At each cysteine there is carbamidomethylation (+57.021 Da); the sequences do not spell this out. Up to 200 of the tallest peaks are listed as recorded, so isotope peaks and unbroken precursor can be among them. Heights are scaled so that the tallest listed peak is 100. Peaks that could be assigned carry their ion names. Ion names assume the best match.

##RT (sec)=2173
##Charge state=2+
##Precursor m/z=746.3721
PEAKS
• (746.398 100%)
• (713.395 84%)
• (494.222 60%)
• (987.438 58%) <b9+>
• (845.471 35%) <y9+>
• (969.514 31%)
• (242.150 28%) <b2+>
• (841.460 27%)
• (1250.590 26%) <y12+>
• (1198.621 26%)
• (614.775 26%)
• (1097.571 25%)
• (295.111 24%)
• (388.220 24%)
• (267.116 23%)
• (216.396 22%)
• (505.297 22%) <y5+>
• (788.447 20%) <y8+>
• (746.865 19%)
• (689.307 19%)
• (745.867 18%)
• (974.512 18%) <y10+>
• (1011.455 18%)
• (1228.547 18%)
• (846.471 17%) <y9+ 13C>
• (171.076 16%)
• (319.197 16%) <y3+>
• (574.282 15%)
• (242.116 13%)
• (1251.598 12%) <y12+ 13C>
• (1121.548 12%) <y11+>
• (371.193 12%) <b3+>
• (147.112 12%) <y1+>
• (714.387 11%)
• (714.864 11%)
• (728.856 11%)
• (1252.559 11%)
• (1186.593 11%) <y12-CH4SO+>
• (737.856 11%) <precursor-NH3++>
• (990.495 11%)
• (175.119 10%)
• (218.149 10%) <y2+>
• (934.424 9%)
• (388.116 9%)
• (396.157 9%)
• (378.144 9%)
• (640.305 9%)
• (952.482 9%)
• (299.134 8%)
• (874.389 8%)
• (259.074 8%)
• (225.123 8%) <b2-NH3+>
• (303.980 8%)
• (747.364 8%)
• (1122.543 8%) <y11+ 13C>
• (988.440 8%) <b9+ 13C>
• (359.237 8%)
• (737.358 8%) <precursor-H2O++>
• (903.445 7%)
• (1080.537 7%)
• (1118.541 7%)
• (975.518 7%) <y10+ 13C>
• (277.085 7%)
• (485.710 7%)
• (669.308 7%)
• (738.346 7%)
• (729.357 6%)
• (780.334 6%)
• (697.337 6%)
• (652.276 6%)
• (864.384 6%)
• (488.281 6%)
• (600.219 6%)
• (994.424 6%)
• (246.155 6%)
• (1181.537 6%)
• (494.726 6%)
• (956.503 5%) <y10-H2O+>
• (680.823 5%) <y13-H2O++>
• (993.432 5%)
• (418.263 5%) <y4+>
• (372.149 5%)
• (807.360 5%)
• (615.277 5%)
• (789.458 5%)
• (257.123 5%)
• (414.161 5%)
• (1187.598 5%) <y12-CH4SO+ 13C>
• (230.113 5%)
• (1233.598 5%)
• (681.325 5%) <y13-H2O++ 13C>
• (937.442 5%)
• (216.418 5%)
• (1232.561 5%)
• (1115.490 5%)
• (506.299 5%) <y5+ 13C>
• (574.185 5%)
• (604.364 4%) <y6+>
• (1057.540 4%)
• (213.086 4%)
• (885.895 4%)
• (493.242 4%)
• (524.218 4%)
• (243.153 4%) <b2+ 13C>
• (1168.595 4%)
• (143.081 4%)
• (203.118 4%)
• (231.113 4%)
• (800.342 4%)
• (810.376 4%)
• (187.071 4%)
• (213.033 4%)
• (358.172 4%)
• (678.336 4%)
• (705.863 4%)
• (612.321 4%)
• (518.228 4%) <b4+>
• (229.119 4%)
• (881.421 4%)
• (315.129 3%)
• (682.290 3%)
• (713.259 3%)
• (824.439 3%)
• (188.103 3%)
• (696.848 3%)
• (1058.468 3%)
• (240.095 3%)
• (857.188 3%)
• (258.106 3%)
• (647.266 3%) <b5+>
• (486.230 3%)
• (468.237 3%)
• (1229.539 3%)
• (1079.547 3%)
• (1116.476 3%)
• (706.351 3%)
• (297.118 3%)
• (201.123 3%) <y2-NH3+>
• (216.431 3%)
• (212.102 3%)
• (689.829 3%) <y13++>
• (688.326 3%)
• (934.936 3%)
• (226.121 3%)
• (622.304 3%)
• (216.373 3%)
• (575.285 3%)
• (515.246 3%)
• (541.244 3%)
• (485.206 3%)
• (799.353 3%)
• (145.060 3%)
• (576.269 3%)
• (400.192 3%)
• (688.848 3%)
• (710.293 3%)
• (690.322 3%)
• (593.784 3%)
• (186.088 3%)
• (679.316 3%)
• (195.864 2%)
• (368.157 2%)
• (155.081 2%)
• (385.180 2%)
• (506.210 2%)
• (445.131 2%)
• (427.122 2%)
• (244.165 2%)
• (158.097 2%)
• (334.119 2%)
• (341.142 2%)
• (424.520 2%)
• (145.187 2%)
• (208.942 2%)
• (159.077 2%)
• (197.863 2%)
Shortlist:
1) LQEM(ox)EGPSVSVTAK (prob. 0.99)
Chemical formula: C62H106N16O24S
Monoisotopic mass: 1490.7287 Da
Intensity explained: 26%
Bonds covered: 12 of 13
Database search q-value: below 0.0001
Protein match: Collagen alpha-1(XIV) chain (COL14A1, E1BA17)
Residues: 1000-1013
Species: Bos taurus
Precursor neutral mass: 1490.730 Da
Residues whose order the peaks leave open: P7-S8

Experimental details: The analysed material came from Bos taurus. The sample: material: testes parenchyma. Proteins were cut into peptides with trypsin. Fragment spectra were generated by HCD and measured on Q Exactive.